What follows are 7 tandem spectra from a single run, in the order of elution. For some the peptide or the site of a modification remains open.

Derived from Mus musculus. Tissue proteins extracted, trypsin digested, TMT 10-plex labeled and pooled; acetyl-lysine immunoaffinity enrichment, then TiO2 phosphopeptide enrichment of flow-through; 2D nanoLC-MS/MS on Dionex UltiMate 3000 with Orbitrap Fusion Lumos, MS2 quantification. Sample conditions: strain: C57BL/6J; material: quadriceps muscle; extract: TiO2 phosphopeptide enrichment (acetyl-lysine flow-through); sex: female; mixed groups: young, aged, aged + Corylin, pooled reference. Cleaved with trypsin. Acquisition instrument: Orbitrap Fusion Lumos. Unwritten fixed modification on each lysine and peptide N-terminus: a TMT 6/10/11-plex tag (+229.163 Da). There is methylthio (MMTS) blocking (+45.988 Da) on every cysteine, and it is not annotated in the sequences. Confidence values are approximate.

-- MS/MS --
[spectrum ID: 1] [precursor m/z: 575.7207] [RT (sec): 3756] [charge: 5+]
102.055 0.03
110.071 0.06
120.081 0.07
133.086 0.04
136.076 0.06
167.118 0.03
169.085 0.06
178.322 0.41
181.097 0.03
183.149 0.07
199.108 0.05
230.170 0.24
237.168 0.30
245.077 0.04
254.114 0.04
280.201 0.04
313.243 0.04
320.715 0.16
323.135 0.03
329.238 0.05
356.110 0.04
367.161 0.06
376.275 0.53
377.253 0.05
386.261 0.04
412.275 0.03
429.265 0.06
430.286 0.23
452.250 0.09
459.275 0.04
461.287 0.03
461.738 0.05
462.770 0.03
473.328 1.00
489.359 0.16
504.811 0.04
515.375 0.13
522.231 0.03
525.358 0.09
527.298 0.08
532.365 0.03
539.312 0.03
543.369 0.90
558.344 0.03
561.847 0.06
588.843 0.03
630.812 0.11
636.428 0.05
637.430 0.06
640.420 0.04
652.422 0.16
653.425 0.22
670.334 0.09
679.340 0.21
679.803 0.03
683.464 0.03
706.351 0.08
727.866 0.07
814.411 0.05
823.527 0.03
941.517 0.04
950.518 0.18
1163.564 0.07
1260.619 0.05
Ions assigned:
| m/z | ion |
|---|---|
| 376.275 | y1 +K |
| 473.328 | y2 +P |
| 237.168 | y2²⁺ |
| 683.464 | y4 +PI |
| 329.238 | b1 +V |
| 430.286 | b2 +T |
| 543.369 | b3 +I |
| 640.420 | b4 +P |
| 412.275 | b2-H2O |
| 525.358 | b3-H2O |
| 950.518 | b17-H3PO4²⁺ |
| 515.375 | a3 |
| 181.097 | internal TP-H2O |
| 199.108 | internal TP |
| 110.071 | imm H |
| 230.170 | cleaved tag |
Call: VTIPPPSS(ph)SVAISN(deam)HVTPPPIPK
Reliability: favoured, 75%
Not ruled out: VTIPPPSS(ph)SVAISNHVTPPPIPK via the M+1 peak, outside chance, 5%; VTIPPPSSS(ph)VAISNHVTPPPIPK via the M+1 peak, outside chance, 5%

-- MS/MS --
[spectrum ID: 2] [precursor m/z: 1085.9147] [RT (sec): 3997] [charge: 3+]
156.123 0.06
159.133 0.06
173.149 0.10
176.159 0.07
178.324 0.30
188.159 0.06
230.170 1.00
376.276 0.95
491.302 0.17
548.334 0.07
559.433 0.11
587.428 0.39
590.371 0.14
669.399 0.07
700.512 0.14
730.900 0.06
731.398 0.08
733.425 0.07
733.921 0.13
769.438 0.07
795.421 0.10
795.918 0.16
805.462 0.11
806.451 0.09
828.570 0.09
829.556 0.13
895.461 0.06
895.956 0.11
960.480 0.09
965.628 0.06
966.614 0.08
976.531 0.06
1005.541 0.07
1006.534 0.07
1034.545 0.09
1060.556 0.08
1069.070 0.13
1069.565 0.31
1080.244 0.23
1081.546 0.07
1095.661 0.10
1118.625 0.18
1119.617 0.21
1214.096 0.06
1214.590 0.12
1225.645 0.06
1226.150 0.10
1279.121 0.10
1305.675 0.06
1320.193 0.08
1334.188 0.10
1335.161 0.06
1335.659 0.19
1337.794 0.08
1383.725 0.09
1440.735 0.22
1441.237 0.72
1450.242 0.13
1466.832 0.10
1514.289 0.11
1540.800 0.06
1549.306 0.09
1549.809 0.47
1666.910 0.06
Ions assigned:
| m/z | ion |
|---|---|
| 376.276 | y1 +K |
| 491.302 | y2 +N(deam) |
| 590.371 | y3 +V |
| 805.462 | y5 +SQ |
| 1005.541 | y7 +AE |
| 1118.625 | y8 +I |
| 730.900 | y11²⁺ +RAD |
| 795.421 | y12²⁺ +E |
| 895.461 | y14²⁺ +AE |
| 1214.096 | y19²⁺ |
| 587.428 | b1 +K |
| 700.512 | b2 +I |
| 828.570 | b3 +Q |
| 965.628 | b4 +H |
| 733.425 | b8²⁺ |
| 1069.070 | b14²⁺ |
| 1225.645 | b17²⁺ +IAE |
| 1060.556 | b14-NH3²⁺ |
| 559.433 | a1 |
| 230.170 | cleaved tag |
| 731.398 | y11²⁺+i |
| 733.921 | b8²⁺+i |
| 795.918 | y12²⁺+i |
| 895.956 | y14²⁺+i |
| 1069.565 | b14²⁺+i |
| 1214.590 | y19²⁺+i |
| 1226.150 | b17²⁺+i |
Call: KIQHELEEAEERADIAESQVN(deam)K via the M+1 peak
Reliability: favoured, 75%

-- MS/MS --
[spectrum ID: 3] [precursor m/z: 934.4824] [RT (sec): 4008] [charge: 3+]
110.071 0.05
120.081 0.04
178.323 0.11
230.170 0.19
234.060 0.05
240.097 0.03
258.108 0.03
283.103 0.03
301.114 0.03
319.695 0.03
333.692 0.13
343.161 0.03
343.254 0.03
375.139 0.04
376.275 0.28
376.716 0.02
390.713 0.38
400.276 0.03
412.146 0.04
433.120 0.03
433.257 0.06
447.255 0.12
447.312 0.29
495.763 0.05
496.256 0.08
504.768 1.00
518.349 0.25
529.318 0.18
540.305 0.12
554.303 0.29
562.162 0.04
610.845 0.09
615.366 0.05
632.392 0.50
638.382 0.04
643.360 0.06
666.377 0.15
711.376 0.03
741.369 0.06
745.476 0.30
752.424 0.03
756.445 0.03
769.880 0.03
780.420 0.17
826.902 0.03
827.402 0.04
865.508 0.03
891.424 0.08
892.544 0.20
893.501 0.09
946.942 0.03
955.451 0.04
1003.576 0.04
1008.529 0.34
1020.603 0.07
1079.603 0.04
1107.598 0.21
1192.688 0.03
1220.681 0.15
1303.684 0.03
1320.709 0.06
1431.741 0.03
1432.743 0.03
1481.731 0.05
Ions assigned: none
Call: unknown

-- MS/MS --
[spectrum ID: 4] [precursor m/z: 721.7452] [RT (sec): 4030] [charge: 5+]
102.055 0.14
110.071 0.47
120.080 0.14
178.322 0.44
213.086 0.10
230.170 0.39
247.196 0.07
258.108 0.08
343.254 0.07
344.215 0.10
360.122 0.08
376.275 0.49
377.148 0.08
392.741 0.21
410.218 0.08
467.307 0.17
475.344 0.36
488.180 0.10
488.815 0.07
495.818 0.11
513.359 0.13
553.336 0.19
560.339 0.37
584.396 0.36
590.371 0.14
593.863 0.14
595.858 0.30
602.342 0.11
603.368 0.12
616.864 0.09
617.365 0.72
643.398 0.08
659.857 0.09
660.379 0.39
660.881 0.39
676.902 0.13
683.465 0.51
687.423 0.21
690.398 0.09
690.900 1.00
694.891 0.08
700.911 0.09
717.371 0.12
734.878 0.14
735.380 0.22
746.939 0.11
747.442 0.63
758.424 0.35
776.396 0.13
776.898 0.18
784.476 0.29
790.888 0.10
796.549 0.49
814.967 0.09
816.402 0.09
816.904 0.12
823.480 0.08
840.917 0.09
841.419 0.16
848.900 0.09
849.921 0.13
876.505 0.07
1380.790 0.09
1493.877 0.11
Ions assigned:
| m/z | ion |
|---|---|
| 376.275 | y1 +K |
| 475.344 | y2 +V |
| 343.254 | b1 +L |
| 513.359 | b3 +GL |
| 584.396 | b4 +A |
| 683.465 | b5 +V |
| 796.549 | b6 +I |
| 467.307 | b7²⁺ +H |
| 495.818 | b8²⁺ +G |
| 560.339 | b9²⁺ +E |
| 595.858 | b10²⁺ +A |
| 660.379 | b11²⁺ +Q(deam) |
| 734.878 | b12²⁺ +C |
| 848.900 | y13-NH3²⁺ |
| 776.396 | b13-H3PO4²⁺ |
| 840.917 | b14-H3PO4²⁺ |
| 258.108 | internal GEA |
| 102.055 | imm E |
| 110.071 | imm H |
| 230.170 | cleaved tag |
| 660.881 | b11²⁺+i |
| 735.380 | b12²⁺+i |
| 776.898 | b13-H3PO4²⁺+i |
| 841.419 | b14-H3PO4²⁺+i |
Call: LGLAVIHGEAQ(deam)CT(ph)ELDMDDGRHSPPMVK
Reliability: probable, 90%

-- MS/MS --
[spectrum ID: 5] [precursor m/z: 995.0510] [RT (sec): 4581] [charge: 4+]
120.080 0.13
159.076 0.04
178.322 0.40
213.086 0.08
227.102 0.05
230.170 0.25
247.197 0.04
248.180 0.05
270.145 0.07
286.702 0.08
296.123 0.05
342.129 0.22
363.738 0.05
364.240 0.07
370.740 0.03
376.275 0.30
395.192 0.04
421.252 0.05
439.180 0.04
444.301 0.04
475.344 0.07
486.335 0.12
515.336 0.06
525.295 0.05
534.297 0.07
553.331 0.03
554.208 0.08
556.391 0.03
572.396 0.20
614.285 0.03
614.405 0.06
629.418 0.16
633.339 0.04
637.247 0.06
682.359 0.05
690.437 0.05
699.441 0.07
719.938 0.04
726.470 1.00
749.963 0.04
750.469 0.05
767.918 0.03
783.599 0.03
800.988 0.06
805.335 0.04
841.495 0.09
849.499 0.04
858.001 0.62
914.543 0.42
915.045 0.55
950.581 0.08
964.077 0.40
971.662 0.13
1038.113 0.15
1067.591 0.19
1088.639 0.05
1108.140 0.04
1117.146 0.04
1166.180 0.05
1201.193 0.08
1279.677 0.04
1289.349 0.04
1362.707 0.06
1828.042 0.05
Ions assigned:
| m/z | ion |
|---|---|
| 376.275 | y1 +K |
| 475.344 | y2 +V |
| 572.396 | y3 +P |
| 286.702 | y3²⁺ |
| 629.418 | y4 +G |
| 726.470 | y5 +P |
| 363.738 | y5²⁺ |
| 841.495 | y6 +D |
| 421.252 | y6²⁺ |
| 1067.591 | y8 +PQ(deam) |
| 534.297 | y8²⁺ |
| 1279.677 | y10 +PD |
| 444.301 | b2 +TL |
| 515.336 | b3 +A |
| 614.405 | b4 +V |
| 971.662 | b5 +K |
| 486.335 | b5²⁺ |
| 699.441 | b9²⁺ |
| 749.963 | b10²⁺ +T |
| 858.001 | b12²⁺ +TD |
| 914.543 | b13²⁺ +L |
| 964.077 | b14²⁺ +V |
| 1166.180 | b18²⁺ |
| 525.295 | y8-H2O²⁺ |
| 1362.707 | y11-H2O |
| 690.437 | b9-H2O²⁺ |
| 1108.140 | b17-NH3²⁺ |
| 159.076 | internal TG |
| 213.086 | internal PD |
| 227.102 | internal PQ(deam) |
| 342.129 | internal DPQ(deam) |
| 439.180 | internal PDPQ(deam) |
| 554.208 | internal PDPQ(deam)D |
| 120.080 | imm F |
| 230.170 | cleaved tag |
| 750.469 | b10²⁺+i |
| 915.045 | b13²⁺+i |
Call: TLAVKPLSETTDLVFTGVS(ph)VTPDPQ(deam)DPGPVK
Reliability: probable, 90%

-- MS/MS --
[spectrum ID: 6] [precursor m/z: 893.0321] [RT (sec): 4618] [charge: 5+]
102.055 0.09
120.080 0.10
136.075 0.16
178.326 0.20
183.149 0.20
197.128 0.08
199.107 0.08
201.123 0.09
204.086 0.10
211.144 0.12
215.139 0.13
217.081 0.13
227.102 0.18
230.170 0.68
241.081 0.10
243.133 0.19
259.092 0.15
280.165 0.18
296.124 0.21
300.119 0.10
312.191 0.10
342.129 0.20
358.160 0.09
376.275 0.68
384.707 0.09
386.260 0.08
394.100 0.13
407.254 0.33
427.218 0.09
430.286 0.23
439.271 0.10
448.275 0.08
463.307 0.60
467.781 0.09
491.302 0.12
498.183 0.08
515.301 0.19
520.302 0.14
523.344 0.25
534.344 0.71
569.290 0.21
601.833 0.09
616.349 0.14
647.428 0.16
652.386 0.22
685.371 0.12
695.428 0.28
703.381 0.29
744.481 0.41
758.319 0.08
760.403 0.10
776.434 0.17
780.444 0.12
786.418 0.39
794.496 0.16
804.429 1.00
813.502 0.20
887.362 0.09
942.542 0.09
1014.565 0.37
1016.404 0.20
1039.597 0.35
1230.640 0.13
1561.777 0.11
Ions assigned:
| m/z | ion |
|---|---|
| 376.275 | y1 +K |
| 463.307 | y2 +S |
| 534.344 | y3 +A |
| 647.428 | y4 +L |
| 744.481 | y5 +P |
| 569.290 | y8²⁺ +PES(ph) |
| 386.260 | b2 +GV |
| 515.301 | b3 +E |
| 616.349 | b4 +T |
| 703.381 | b5 +S |
| 804.429 | b6 +T |
| 1014.565 | b8 +PI |
| 1230.640 | b10 +TD |
| 1561.777 | b13 +TTE |
| 813.502 | y6-H3PO4 |
| 407.254 | y6-H3PO4²⁺ |
| 942.542 | y7-H3PO4 |
| 1039.597 | y8-H3PO4 |
| 520.302 | y8-H3PO4²⁺ |
| 601.833 | y9-H3PO4²⁺ |
| 685.371 | b5-H2O |
| 786.418 | b6-H2O |
| 776.434 | a6 |
| 183.149 | internal PI-CO |
| 197.128 | internal IT-H2O |
| 199.107 | internal TP |
| 201.123 | internal SL |
| 211.144 | internal PI |
| 215.139 | internal IT |
| 217.081 | internal TD |
| 227.102 | internal EP |
| 241.081 | internal EE-H2O |
| 243.133 | internal LE |
| 259.092 | internal EE |
| 312.191 | internal TPI |
| 342.129 | internal PED |
| 358.160 | internal ELD |
| 394.100 | internal PES(ph) |
| 427.218 | internal PITD |
| 102.055 | imm E |
| 136.075 | imm Y |
| 230.170 | cleaved tag |
Call: GVETSTPITDTTEPEDSSLEEEIIELDYPES(ph)PLASK via the M+1 peak
Reliability: probable, 90%

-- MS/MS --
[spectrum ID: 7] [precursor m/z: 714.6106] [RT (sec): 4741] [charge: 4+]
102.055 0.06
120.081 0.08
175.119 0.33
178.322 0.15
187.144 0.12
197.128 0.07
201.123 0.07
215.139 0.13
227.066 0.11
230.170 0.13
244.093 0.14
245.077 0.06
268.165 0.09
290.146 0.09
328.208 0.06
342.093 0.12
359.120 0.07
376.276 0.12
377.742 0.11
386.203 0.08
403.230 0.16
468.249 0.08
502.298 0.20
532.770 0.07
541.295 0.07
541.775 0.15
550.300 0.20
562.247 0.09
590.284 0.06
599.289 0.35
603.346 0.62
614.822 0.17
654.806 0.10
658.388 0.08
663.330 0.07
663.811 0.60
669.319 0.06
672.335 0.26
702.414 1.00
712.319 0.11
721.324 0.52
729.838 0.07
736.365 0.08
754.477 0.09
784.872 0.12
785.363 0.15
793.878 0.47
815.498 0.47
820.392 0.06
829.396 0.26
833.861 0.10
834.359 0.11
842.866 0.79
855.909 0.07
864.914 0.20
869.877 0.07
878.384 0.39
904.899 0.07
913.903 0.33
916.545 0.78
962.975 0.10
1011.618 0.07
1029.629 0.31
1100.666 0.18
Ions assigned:
| m/z | ion |
|---|---|
| 175.119 | y1 +R |
| 290.146 | y2 +D |
| 403.230 | y3 +L |
| 502.298 | y4 +V |
| 603.346 | y5 +T |
| 702.414 | y6 +V |
| 815.498 | y7 +I |
| 916.545 | y8 +T |
| 1029.629 | y9 +L |
| 1100.666 | y10 +A |
| 541.775 | b7²⁺ |
| 599.289 | b8²⁺ +D |
| 663.811 | b9²⁺ +E |
| 721.324 | b10²⁺ +D |
| 842.866 | b12²⁺ +QD |
| 878.384 | b13²⁺ +A |
| 913.903 | b14²⁺ +A |
| 386.203 | y3-NH3 |
| 1011.618 | y9-H2O |
| 736.365 | b4-NH3 |
| 328.208 | b4-H3PO4²⁺ |
| 754.477 | b5-H3PO4 |
| 377.742 | b5-H3PO4²⁺ |
| 468.249 | b6-H2O²⁺ |
| 532.770 | b7-H2O²⁺ |
| 550.300 | b8-H3PO4²⁺ |
| 590.284 | b8-H2O²⁺ |
| 614.822 | b9-H3PO4²⁺ |
| 654.806 | b9-H2O²⁺ |
| 672.335 | b10-H3PO4²⁺ |
| 712.319 | b10-H2O²⁺ |
| 793.878 | b12-H3PO4²⁺ |
| 833.861 | b12-H2O²⁺ |
| 834.359 | b12-NH3²⁺ |
| 829.396 | b13-H3PO4²⁺ |
| 869.877 | b13-NH3²⁺ |
| 864.914 | b14-H3PO4²⁺ |
| 904.899 | b14-H2O²⁺ |
| 187.144 | internal LT-CO |
| 197.128 | internal LT-H2O |
| 201.123 | internal LS |
| 215.139 | internal LT |
| 227.066 | internal ED-H2O |
| 244.093 | internal DQ |
| 245.077 | internal ED |
| 359.120 | internal DQD |
| 102.055 | imm E |
| 230.170 | cleaved tag |
Call: RLSS(ph)VTEDEDQDAALTIVTVLDR
Reliability: uncertain, 50%
Not ruled out: RLS(ph)SVTEDEDQDAALTIVTVLDR, uncertain, 50%
Too few site-determining ions to place the modification firmly.